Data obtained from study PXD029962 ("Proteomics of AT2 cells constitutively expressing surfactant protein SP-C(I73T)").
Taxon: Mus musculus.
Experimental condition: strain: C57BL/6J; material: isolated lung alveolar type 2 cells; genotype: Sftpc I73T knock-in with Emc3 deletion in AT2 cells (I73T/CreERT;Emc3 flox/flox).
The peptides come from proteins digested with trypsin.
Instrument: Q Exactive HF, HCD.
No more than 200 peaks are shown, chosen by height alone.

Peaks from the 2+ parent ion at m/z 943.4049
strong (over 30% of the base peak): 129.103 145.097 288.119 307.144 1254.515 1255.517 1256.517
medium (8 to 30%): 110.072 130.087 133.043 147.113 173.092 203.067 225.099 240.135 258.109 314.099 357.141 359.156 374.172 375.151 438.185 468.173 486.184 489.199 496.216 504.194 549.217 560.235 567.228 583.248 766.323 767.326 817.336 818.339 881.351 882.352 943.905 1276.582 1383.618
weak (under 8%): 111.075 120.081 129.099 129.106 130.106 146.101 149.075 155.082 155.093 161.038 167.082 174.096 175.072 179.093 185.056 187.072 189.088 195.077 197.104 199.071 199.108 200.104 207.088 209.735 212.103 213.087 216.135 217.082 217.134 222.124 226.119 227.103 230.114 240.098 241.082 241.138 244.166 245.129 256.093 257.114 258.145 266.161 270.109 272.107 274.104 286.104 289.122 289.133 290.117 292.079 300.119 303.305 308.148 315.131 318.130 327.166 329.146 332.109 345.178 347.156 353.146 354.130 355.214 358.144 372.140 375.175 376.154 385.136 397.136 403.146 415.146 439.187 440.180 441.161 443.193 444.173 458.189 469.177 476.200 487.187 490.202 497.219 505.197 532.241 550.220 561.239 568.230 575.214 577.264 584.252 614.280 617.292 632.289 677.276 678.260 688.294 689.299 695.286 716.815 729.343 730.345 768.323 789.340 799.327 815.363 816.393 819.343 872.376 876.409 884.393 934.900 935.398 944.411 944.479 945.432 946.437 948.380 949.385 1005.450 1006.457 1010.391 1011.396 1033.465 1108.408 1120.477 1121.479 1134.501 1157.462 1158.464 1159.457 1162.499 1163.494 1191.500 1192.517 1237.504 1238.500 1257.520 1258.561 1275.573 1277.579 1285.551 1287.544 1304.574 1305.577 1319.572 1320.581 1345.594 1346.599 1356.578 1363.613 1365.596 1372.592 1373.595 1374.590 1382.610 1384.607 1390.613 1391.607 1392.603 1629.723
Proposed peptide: TADSEKPFEDAQEMC[Carbamidomethyl]K
Confidence in the match: 99%
Competing matches: none
Chemical formula: C77H120N20O31S2; Calculated monoisotopic mass: 1884.7870 Da; Error: +4.4 ppm; Share of listed intensity explained: 52%; Protein: Pulmonary surfactant-associated protein D (Sftpd, P50404); Protein's organism: Mus musculus; Stretches of unproven order: T1-A2
Fragment ions:
y1-H2O: 129.103
y2: 307.144
y10: 1254.515
b3: 288.119
a2: 145.097
b2: 173.092
y3: 438.185
y6: 766.323
b5-H2O: 486.184
int PFED: 489.199
int DSE-H2O: 314.099
b4-H2O: 357.141
y4: 567.228
y1: 147.113
y6 13C: 767.326
b4: 375.151
b5: 504.194
int PFE: 374.172
y7: 881.351
y1-NH3: 130.087
int PFEDA: 560.235
y4-H2O: 549.217
imm. C(cam): 133.043
y7 13C: 882.352
y2 13C: 308.148
y5: 695.286
y2-H2O: 289.133
int PFEDAQ: 688.294
int DSE: 332.109
y2-NH3: 290.117
int PFED 13C: 490.202
y9 13C: 1158.464
b5-H2O 13C: 487.187
y1-H2O 13C: 130.106
y9: 1157.462
y4 13C: 568.230
y8 13C: 1011.396
b3-H2O: 270.109
y8: 1010.391
imm. F: 120.081
y3 13C: 439.187
int AQE: 329.146
y4-H2O 13C: 550.220
b3 13C: 289.122
int EDAQ: 444.173
b4 13C: 376.154
int PFEDA 13C: 561.239
b6: 632.289
int ADS-H2O: 256.093
int ADS: 274.104
int PFEDAQ 13C: 689.299
a5: 476.200
b6-H2O: 614.280
int ADSE: 403.146
a2 13C: 146.101
b10: 1120.477
int SEK-H2O: 327.166
y6 13C2: 768.323
int SEK: 345.178
b4-H2O 13C: 358.144
b12 13C: 1320.581
b2 13C: 174.096
b2-H2O: 155.082
a4: 347.156
b7: 729.343
y11: 1382.610
b12: 1319.572
int PFE 13C: 375.175
b9 13C: 1006.457
y5-H2O: 677.276
b8: 876.409
b9: 1005.450
b5 13C: 505.197
int DAQ: 315.131
b7 13C: 730.345
y5-NH3: 678.260